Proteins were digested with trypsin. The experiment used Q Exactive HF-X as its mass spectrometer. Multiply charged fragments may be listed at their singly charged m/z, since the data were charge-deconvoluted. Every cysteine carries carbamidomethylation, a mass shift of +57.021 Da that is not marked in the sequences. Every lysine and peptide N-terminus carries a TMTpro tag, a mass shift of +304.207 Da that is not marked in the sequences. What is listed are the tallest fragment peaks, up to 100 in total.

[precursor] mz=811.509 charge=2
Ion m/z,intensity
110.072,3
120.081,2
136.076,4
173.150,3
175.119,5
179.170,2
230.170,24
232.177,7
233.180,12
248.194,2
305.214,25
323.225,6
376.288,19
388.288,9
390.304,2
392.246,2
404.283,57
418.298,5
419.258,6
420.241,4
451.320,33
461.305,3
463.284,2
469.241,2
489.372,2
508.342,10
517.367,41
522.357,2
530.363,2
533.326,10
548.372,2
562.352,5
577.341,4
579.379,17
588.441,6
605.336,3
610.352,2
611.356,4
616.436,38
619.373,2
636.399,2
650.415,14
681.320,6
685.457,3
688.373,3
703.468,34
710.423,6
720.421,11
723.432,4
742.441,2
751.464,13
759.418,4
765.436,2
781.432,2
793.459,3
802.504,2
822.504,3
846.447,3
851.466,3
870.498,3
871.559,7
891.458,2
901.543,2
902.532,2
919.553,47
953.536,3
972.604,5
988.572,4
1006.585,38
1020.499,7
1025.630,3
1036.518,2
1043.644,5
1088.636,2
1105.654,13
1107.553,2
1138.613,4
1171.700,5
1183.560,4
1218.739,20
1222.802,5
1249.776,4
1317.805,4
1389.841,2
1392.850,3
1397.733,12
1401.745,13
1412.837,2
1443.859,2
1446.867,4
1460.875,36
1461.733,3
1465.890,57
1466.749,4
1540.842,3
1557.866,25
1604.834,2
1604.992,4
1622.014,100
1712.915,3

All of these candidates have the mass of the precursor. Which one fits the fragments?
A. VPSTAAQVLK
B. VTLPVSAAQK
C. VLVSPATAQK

Answer: C

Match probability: 99%
Annotation: 1622.014 -> parent, 404.283 -> b1, 919.553 -> y6, 517.367 -> b2, 616.436 -> b3, 1006.585 -> y7, 703.468 -> b4, 451.320 -> y1, 305.214 -> intact tag, 1218.739 -> y9, 376.288 -> a1, 579.379 -> y2, 650.415 -> y3, 1105.654 -> y8, 751.464 -> y4, 871.559 -> b6, 588.441 -> a3, 1171.700 -> b9, 1043.644 -> b8, 972.604 -> b7, 562.352 -> y2-NH3, 988.572 -> y7-H2O, 685.457 -> b4-H2O, 1025.630 -> b8-H2O, 822.504 -> y5, 489.372 -> a2, 902.532 -> y6-NH3, 802.504 -> parent-H2O(2+), 1088.636 -> y8-NH3, 469.241 -> internal PATAQ, 901.543 -> y6-H2O